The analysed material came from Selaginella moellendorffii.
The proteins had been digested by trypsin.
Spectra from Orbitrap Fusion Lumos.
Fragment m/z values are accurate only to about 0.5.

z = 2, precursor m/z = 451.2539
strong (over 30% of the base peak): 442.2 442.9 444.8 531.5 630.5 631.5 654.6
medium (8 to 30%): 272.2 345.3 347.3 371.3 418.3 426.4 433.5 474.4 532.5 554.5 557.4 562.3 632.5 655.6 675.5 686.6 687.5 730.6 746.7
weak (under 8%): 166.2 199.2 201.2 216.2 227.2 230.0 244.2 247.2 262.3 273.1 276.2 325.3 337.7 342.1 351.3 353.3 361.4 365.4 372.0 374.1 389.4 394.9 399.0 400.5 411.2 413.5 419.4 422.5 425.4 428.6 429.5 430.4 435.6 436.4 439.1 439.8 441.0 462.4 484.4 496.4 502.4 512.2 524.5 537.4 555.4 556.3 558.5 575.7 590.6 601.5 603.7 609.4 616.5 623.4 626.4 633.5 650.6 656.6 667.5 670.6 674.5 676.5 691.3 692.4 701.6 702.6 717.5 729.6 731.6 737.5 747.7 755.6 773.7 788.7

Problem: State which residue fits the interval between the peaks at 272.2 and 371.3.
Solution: The gap equals 99.1 and corresponds to valine (V), which has a residue mass of 99.1.

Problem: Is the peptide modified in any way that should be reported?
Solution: No, none to report.

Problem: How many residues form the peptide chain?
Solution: It contains 9 residues.

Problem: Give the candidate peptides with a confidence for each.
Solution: DGVVLAAEK
Probability: 0.99

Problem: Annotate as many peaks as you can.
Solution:
- 276.2: y2
- 347.3: y3
- 418.3: y4
- 531.5: y5
- 630.5: y6
- 729.6: y7
- 272.2: b3
- 371.3: b4
- 484.4: b5
- 626.4: b7
- 353.3: b4-H2O
- 244.2: a3
- 442.2: p-H2O++
- 419.4: y4 isotope
- 532.5: y5 isotope
- 631.5: y6 isotope